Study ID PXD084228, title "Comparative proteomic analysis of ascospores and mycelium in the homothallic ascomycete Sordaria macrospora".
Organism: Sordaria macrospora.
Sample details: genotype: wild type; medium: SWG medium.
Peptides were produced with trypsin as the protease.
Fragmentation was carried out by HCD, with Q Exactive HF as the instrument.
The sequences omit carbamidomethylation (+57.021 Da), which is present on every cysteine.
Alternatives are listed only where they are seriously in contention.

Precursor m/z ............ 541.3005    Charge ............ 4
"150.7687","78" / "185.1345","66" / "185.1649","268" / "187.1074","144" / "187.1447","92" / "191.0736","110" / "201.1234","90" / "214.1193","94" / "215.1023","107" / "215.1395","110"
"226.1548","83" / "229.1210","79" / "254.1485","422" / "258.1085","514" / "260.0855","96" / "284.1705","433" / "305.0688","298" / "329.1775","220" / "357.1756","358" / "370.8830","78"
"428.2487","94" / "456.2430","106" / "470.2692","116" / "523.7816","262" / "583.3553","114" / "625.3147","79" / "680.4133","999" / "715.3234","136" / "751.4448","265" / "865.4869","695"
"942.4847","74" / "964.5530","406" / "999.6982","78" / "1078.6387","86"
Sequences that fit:
#1 AADVVGSDLVGTLVNAPLSVHK [0.99]
Mods: none
Chemical formula: C95H160N26O31
Explained intensity: 69%
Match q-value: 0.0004
Protein: leucine--tRNA ligase (SMACR_08166, A0A8S8ZKG9)
Measured neutral mass: 2161.173 Da
Order taken from the database: A1-D3, G6-D8, L9-L13, S19-V20, H21-K22
Matched peaks: internal-SV 187.1074 | internal-TL-28 187.1447 | internal-LS 201.1234 | internal-VN 214.1193 | internal-DV 215.1023 | internal-TL 215.1395 | b3 258.1085 | internal-GSD 260.0855 | y2 284.1705 | b4 357.1756 | a5 428.2487 | b5 456.2430 | y4 470.2692 | y5 583.3553 | y6 680.4133 | b8 715.3234 | y7 751.4448 | y8 865.4869 | y9 964.5530